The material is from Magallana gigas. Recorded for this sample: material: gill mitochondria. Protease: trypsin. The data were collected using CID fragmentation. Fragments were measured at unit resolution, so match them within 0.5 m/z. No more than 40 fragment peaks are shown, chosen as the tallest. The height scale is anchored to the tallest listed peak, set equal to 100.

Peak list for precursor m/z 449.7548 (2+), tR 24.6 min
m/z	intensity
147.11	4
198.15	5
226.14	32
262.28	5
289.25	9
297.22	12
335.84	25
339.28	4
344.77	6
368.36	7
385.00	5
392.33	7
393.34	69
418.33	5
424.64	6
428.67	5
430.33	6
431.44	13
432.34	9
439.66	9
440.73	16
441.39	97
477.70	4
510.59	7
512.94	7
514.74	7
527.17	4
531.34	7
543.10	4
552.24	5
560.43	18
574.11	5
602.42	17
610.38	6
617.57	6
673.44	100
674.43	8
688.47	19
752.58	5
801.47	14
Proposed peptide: PQAAIEAAK, very high
Calculated mass: 897.4920 Da
Error: +3.4 ppm
Matched intensity: 41%
Bond coverage: 7 of 8
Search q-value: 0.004
Peptide ends: one end was not made by the enzyme
Stretches of unproven order: none
Fragment assignments:
* 673.44 = y7
* 226.14 = b2
* 602.42 = y6
* 440.73 = p-H2O^2
* 801.47 = y8
* 297.22 = b3
* 289.25 = y3
* 674.43 = y7 iso1
* 531.34 = y5
* 368.36 = b4
* 610.38 = b6
* 418.33 = y4
* 198.15 = a2
* 752.58 = b8
* 147.11 = y1